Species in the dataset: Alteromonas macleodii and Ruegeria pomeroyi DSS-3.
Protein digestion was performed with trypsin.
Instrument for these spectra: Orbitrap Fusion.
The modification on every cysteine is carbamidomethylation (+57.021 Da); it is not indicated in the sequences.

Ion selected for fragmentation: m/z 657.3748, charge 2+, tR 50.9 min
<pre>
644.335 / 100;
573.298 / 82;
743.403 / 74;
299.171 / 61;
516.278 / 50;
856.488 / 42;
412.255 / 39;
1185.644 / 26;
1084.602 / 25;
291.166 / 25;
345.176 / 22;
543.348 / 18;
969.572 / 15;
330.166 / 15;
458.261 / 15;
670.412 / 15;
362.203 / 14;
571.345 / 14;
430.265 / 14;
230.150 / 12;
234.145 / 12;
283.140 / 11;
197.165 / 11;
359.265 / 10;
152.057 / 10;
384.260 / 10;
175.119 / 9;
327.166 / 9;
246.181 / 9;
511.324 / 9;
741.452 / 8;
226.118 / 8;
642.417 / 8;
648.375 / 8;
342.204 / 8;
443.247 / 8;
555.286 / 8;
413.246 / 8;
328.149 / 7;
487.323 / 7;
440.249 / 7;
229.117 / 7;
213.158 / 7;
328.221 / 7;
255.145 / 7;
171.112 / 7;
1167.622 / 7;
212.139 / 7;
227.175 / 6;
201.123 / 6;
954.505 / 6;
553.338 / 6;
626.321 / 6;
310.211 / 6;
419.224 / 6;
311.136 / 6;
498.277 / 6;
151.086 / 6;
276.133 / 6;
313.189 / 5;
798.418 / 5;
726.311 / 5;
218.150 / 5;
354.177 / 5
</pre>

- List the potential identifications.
  KTDLLVAGPGAGSK
Confidence: 0.99
Other contenders: n/a

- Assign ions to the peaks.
  - 234.15: y2+ +SK
- 291.17: y3+ +G
- 362.20: y4+ +A
- 419.22: y5+ +G
- 516.28: y6+ +P
- 573.30: y7+ +G
- 644.34: y8+ +A
- 743.40: y9+ +V
- 856.49: y10+ +L
- 969.57: y11+ +L
- 1084.60: y12+ +D
- 1185.64: y13+ +T
- 230.15: b2+ +KT
- 345.18: b3+ +D
- 458.26: b4+ +L
- 571.35: b5+ +L
- 670.41: b6+ +V
- 741.45: b7+ +A
- 555.29: y7-H2O+
- 626.32: y8-H2O+
- 212.14: b2-H2O+
- 327.17: b3-H2O+
- 328.15: b3-NH3+
- 440.25: b4-H2O+
- 553.34: b5-H2O+
- 430.27: a4+
- 543.35: a5+
- 642.42: a6+
- 648.38: precursor-H2O++
- 171.11: int VA
- 201.12: int DL-CO
- 213.16: int LV
- 226.12: int AGP
- 227.18: int LL
- 229.12: int DL
- 283.14: int AGPG
- 330.17: int TDL
- 342.20: int DLL
- 443.25: int TDLL

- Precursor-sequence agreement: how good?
  With a calculated m/z of 657.3748, the error comes to 0.0 ppm.

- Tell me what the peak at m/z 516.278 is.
  m/z 516.278, ion y6+, the last 6 residues (PGAGSK), charge 1+.

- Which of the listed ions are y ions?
  y2, y3, y4, y5, y6, y7, y8, y9, y10, y11, y12 and y13.